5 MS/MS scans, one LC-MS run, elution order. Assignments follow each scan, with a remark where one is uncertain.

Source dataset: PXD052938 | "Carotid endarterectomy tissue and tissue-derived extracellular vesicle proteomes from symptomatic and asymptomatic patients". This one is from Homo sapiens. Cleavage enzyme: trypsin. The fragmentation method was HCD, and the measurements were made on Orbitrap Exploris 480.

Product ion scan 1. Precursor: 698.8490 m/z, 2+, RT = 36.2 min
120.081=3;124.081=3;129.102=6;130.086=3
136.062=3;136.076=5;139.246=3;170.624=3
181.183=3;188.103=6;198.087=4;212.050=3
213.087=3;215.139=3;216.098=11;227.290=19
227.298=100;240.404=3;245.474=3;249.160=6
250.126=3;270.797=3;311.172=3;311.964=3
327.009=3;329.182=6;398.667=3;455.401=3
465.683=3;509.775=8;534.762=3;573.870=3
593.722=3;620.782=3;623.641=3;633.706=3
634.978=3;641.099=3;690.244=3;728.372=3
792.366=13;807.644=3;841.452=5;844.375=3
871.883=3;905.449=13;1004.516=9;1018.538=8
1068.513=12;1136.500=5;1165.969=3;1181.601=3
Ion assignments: 136.076 = imm. Y; 188.103 = a2+; 198.087 = b2-H2O+; 216.098 = b2+; 311.172 = b3-H2O+; 329.182 = b3+; 534.762 = y8++; 728.372 = y6-CH4SO+; 792.366 = y6+; 841.452 = y7-CH4SO+; 905.449 = y7+; 1004.516 = y8-CH4SO+; 1068.513 = y8+; 1181.601 = y9+
Rank 1: NTLYLQM(ox)N(deam)NLR
Assignment confidence: 0.25
Close rivals: NTLYLQ(deam)M(ox)NNLR (prob. 0.25); NTLYLQM(ox)NN(deam)LR (prob. 0.10)

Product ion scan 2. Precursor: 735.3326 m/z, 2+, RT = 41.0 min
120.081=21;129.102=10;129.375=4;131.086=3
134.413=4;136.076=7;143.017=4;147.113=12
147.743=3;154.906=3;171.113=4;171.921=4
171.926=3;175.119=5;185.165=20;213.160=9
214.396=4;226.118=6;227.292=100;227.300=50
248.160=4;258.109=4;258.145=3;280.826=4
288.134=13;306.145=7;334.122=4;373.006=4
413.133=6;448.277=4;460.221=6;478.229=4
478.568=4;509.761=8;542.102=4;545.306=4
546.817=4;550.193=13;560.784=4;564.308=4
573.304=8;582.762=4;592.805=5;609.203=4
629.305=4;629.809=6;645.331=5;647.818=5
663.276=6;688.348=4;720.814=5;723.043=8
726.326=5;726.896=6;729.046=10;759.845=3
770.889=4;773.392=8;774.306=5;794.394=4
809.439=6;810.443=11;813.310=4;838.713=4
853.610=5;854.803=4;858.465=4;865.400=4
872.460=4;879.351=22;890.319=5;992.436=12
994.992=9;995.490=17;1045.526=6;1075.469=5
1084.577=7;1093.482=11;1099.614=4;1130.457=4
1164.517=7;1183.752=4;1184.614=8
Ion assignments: 120.081 = imm. F; 129.102 = y1-H2O+; 147.113 = y1+; 288.134 = b3-H2O+; 306.145 = b3+; 413.133 = y3+; 460.221 = b5-H2O+; 478.229 = b5+; 550.193 = y4+; 573.304 = b6-H2O+; 582.762 = y10++; 663.276 = y5+; 726.326 = prec-H2O++; 774.306 = y6-H2O+; 879.351 = y7+; 992.436 = y8+; 1075.469 = y9-H2O+; 1093.482 = y9+; 1164.517 = y10+
Rank 1: GTFATLSELHC(triox)DK
Assignment confidence: 0.90

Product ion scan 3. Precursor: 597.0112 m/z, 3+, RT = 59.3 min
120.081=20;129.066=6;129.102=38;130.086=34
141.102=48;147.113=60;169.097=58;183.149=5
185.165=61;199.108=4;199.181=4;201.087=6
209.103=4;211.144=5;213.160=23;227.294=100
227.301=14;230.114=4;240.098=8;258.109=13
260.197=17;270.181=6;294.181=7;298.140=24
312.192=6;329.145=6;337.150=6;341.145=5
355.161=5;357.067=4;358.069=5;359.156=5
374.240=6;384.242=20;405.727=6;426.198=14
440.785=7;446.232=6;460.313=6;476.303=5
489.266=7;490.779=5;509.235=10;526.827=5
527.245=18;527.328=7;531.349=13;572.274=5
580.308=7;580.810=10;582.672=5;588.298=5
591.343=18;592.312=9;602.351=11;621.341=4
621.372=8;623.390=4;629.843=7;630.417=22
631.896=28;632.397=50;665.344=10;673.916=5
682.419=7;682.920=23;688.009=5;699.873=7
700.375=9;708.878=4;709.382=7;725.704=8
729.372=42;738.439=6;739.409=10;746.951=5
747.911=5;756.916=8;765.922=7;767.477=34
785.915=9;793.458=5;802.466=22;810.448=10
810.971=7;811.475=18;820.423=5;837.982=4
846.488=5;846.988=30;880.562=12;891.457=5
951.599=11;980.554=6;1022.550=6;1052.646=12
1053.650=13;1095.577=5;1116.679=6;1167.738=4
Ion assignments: 129.102 = y1-H2O+; 130.086 = y1-NH3+; 141.102 = a2+; 147.113 = y1+; 169.097 = b2+; 183.149 = PL-CO internal; 199.108 = TP internal; 201.087 = AE internal; 211.144 = PL internal; 230.114 = QT internal; 240.098 = EQ-H2O internal; 258.109 = EQ internal; 260.197 = y2+; 294.181 = TPL-H2O internal; 298.140 = b3+; 312.192 = TPL internal; 329.145 = AEQ internal; 341.145 = EQT-H2O internal; 359.156 = EQT internal; 384.242 = y7++; 426.198 = b4+; 440.785 = y8++; 460.313 = y4+; 476.303 = y9++; 509.235 = b5-H2O+; 526.827 = y10++; 527.245 = b5+; 531.349 = y5+; 580.308 = b11++; 629.843 = b12++; 630.417 = y6+; 631.896 = y12++; 682.419 = y13++; 699.873 = b14-H2O++; 700.375 = b14-H2O++ isotope; 708.878 = b14++; 709.382 = b14++ isotope; 767.477 = y7+; 810.971 = y15++; 820.423 = b8-H2O+; 837.982 = y16-NH3++; 846.488 = y16++; 880.562 = y8+; 891.457 = b9-H2O+; 951.599 = y9+; 1022.550 = b10+; 1052.646 = y10+; 1053.650 = y10+ isotope
Rank 1: PAEQTPLTALHVASLIK
Assignment confidence: 0.99

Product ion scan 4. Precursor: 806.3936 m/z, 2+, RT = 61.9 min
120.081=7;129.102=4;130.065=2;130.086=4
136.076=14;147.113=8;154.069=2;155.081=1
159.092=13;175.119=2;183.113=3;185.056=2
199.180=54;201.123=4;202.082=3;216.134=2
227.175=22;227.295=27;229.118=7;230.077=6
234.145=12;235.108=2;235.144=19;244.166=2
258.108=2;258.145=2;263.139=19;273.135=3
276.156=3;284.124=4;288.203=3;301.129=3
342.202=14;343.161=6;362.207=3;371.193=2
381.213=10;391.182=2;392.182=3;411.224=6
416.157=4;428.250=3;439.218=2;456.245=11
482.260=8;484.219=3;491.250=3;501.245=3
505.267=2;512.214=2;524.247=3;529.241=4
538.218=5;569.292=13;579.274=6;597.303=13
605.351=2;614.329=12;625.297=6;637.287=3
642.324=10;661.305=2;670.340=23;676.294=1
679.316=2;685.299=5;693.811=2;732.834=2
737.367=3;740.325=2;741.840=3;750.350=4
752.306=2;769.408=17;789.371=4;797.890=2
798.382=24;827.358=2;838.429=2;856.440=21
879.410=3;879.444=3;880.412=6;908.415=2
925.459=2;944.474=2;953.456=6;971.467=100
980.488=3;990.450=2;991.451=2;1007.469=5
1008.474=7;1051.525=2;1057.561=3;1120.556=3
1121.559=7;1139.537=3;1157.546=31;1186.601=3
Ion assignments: 129.102 = y1-H2O+; 130.086 = y1-NH3+; 136.076 = imm. Y; 147.113 = y1+; 235.144 = a2+; 258.145 = y2-H2O+; 263.139 = b2+; 276.156 = y2+; 362.207 = b3+; 391.182 = y3+; 491.250 = b4+; 538.218 = y4+; 625.297 = y10++; 637.287 = y5+; 879.410 = y7+; 880.412 = y7+ isotope; 990.450 = y8-NH3+; 991.451 = y8-NH3+ isotope; 1007.469 = y8+; 1008.474 = y8+ isotope; 1120.556 = y9+; 1121.559 = y9+ isotope
Rank 1: VYVELQELVM(ox)DEK as its M+1 isotope
Assignment confidence: 0.60
Close rivals: VYVELQ(deam)ELVM(ox)DEK (prob. 0.10)

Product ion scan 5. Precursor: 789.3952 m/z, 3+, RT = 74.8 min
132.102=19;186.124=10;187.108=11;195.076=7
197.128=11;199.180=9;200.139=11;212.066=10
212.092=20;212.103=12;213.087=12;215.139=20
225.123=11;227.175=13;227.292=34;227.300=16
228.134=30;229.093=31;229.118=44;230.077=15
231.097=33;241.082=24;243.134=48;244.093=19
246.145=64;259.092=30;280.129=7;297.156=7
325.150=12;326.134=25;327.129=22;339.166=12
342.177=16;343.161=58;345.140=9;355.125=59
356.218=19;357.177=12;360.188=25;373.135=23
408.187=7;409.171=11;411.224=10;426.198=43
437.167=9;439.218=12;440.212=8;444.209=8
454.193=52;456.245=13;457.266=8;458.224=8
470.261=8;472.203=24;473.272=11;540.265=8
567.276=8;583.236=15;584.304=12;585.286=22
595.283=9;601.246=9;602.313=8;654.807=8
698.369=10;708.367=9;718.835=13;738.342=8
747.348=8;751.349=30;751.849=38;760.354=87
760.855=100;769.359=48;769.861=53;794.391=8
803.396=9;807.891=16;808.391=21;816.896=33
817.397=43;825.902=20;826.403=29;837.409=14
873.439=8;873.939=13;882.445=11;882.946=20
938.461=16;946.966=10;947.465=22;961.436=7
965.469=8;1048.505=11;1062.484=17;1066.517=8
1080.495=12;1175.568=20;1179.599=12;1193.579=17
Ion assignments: 132.102 = y1+; 197.128 = TL-H2O internal; 199.180 = LL-CO internal; 215.139 = TL internal; 225.123 = EI-H2O internal; 227.175 = LL internal; 228.134 = y2-H2O+; 229.093 = NN internal; 229.118 = y2-NH3+; 231.097 = a2+; 241.082 = b2-H2O+; 243.134 = EI internal; 244.093 = EN internal; 246.145 = y2+; 259.092 = b2+; 342.177 = y3-H2O+; 343.161 = y3-NH3+; 345.140 = a3+; 355.125 = b3-H2O+; 356.218 = LLE internal; 357.177 = LDQ internal; 360.188 = y3+; 373.135 = b3+; 426.198 = b7++; 444.209 = a4+; 454.193 = b4-H2O+; 456.245 = y4-NH3+; 457.266 = TLLE internal; 458.224 = QTLD internal; 470.261 = LELN internal; 472.203 = b4+; 473.272 = y4+; 583.236 = b5-H2O+; 584.304 = y5-H2O+; 585.286 = y5-NH3+; 601.246 = b5+; 602.313 = y5+; 654.807 = b11++; 698.369 = y6-NH3+; 718.835 = b12++; 760.354 = b13-H2O++; 760.855 = b13-H2O++ isotope; 769.359 = b13++; 769.861 = b13++ isotope; 816.896 = b14-H2O++; 817.397 = b14-H2O++ isotope; 825.902 = b14++; 826.403 = b14++ isotope; 873.439 = b15-H2O++; 873.939 = b15-H2O++ isotope; 882.445 = b15++; 882.946 = b15++ isotope; 946.966 = b16++; 947.465 = b16++ isotope; 961.436 = b8-H2O+; 1062.484 = b9-H2O+; 1080.495 = b9+; 1175.568 = b10-H2O+; 1193.579 = b10+
Rank 1: EENVEIHQTLDQTLLELNNL as its M+1 isotope
Assignment confidence: 0.55